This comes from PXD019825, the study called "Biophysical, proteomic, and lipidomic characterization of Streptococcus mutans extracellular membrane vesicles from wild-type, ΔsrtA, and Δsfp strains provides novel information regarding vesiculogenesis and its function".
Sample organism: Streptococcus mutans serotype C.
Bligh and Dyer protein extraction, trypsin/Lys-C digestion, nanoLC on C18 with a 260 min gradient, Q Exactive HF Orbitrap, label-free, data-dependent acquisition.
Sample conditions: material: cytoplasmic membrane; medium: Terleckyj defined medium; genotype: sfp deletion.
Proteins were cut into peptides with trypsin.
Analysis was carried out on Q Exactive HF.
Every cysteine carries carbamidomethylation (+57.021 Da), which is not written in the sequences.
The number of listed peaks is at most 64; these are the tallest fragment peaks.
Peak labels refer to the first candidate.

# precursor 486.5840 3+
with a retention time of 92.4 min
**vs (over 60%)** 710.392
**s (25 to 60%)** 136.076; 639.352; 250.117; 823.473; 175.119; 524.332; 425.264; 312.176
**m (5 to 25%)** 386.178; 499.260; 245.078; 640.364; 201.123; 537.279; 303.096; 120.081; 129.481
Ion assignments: 175.12: y1, 312.18: y2, 425.26: y3, 524.33: y4, 639.35: y5, 710.39: y6, 823.47: y7, 250.12: a2, 245.08: int(ED), 136.08: immonium Y
First choice: NYEDLIADVIHR
Assignment confidence: 99%
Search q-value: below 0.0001 | Protein match: UDP-N-acetylenolpyruvoylglucosamine reductase (murB, Q8DUF8) | Observed mass: 1456.730 Da